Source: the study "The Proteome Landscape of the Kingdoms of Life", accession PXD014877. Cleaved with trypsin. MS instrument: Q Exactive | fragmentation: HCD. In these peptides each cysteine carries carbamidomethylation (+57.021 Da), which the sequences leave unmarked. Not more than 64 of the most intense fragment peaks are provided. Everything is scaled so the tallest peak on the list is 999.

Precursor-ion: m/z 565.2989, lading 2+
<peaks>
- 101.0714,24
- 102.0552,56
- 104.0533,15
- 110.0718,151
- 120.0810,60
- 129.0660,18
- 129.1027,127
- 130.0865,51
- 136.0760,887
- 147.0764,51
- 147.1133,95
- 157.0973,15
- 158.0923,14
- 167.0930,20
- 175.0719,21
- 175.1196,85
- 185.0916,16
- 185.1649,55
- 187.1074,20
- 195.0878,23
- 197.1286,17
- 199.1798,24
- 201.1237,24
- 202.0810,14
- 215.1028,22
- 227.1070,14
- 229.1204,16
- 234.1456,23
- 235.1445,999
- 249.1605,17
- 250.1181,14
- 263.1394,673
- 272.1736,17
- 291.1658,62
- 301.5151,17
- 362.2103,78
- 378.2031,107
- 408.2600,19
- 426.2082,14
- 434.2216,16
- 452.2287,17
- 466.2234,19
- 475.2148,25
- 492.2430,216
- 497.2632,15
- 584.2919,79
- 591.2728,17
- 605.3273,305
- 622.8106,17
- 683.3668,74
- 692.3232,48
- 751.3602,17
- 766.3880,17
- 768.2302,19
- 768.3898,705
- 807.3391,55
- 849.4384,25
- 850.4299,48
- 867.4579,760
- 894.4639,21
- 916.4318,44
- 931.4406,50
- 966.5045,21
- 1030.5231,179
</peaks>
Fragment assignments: y1 at 147.1133; y2 at 234.1456; y3 at 291.1658; y4 at 378.2031; y5 at 492.2430; y6 at 605.3273; y7 at 768.3898; y8 at 867.4579; y9 at 1030.5231; b2 at 263.1394; b3 at 362.2103; y1-H2O at 129.1027; y1-NH3 at 130.0865; y5-NH3 at 475.2148; y7-NH3 at 751.3602; y8-NH3 at 850.4299; a2 at 235.1445; int. NS at 202.0810; imm(Y) at 136.0760
Top candidate: VYVYINSGSK (99%)
Modifications: none
Elemental formula: C52H80N12O16
Precursor error: +1.5 ppm
Intensity explained: 79%
Bond coverage: 9 of 9
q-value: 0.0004
Neutral mass: 1128.583 Da